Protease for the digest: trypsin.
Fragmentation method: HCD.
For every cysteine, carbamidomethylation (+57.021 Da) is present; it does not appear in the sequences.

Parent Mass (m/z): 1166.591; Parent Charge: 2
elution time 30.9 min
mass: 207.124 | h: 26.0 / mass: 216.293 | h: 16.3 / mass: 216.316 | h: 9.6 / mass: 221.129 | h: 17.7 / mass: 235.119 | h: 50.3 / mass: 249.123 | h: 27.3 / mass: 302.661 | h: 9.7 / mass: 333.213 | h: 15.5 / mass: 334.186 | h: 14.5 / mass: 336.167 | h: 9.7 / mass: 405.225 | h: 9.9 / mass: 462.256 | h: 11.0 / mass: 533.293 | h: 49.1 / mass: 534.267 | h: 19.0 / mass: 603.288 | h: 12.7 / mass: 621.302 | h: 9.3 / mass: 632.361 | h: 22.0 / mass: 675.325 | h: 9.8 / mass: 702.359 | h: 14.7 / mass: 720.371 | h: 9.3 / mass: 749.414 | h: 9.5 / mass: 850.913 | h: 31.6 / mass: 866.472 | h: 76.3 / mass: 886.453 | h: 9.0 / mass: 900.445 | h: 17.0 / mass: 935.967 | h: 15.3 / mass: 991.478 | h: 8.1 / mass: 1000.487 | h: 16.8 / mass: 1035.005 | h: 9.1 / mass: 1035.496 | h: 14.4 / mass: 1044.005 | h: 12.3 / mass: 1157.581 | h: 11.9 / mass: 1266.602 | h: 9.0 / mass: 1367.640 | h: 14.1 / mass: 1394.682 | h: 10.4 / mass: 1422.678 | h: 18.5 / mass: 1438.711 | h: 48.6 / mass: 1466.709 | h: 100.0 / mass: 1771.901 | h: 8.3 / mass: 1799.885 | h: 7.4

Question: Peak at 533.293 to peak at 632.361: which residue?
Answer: Observed difference: 99.068. Matching residue: valine (V). Residue mass: 99.068.

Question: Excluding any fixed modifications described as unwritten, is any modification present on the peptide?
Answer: No reportable modification.

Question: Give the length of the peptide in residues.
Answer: Residue count: 20.

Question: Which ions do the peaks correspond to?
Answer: 207.124 -> int(PH-CO), 221.129 -> a_2, 235.119 -> int(PH), 249.123 -> b_2, 333.213 -> y_3, 334.186 -> int(VPH), 405.225 -> int(PHVA), 462.256 -> y_4, 533.293 -> y_5, 534.267 -> int(PHVAE), 621.302 -> int(PHVAES), 632.361 -> y_6, 675.325 -> b_11-H2O^2, 749.414 -> y_13^2, 850.913 -> b_14^2, 866.472 -> y_8, 900.445 -> b_15^2, 935.967 -> b_16^2, 1000.487 -> b_17^2, 1035.005 -> b_18-H2O^2, 1035.496 -> b_18-NH3^2, 1044.005 -> b_18^2, 1157.581 -> parent-H2O^2, 1266.602 -> b_10, 1367.640 -> b_11, 1438.711 -> a_12, 1466.709 -> b_12, 1771.901 -> a_15, 1799.885 -> b_15

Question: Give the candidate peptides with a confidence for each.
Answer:
1) TFICTPDRFQTVPHVAESVK | 0.99

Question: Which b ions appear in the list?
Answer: b2, b10, b11, b12, b14, b15, b16, b17 and b18.

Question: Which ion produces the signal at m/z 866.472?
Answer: At m/z 866.472 the ion is y_8, which denotes the last 8 residues (PHVAESVK), charge 1+.

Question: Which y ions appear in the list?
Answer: y3, y4, y5, y6, y8 and y13.